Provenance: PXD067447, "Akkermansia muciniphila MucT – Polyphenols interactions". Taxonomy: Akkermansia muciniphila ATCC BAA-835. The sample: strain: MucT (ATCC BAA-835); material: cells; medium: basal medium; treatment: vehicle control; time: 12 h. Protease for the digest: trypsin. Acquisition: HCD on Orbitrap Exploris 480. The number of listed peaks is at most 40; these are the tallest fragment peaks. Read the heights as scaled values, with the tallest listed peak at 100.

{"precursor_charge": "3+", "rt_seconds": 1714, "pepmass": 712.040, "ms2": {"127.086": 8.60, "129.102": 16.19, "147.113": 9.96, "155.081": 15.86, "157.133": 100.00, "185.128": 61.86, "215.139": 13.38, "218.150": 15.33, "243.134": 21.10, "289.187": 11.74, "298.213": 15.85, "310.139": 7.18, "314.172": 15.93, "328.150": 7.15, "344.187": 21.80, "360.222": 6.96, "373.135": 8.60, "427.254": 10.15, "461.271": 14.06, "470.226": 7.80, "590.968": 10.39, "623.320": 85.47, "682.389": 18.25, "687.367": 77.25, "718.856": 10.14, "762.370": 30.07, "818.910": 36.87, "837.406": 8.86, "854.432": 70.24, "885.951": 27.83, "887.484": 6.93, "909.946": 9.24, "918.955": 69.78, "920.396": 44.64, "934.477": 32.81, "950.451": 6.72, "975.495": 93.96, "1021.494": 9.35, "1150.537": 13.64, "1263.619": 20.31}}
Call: AILEALSYRDDTVPETAAAK - firm, 99%
Modifications: none; Molecular formula: C93H152N24O33; Calculated mass: 2133.0954 Da; Intensity explained: 71%; Bond coverage: 13 of 19; Taxon: Akkermansia muciniphila; Precursor neutral mass: 2133.098 Da; Order not shown by the fragments: A1-I2, Y8-D11, T12-V13, P14-E15
Annotated peaks: y1 +K (147.113); y2 +A (218.150); y3 +A (289.187); y4 +A (360.222); y5 +T (461.271); y7 +PE (687.367); y7^2+ (344.187); y9 +TV (887.484); y13^2+ (718.856); y14^2+ +S (762.370); y15^2+ +L (818.910); y16^2+ +A (854.432); y17^2+ +E (918.955); y18^2+ +L (975.495); b2 +AI (185.128); b3 +L (298.213); b4 +E (427.254); y1-H2O (129.102); y17-H2O^2+ (909.946); a2 (157.133); int(LE-CO) (215.139); int(LE) (243.134); int(PET-H2O) (310.139); int(LEA) (314.172); int(PET) (328.150); int(PETAA) (470.226)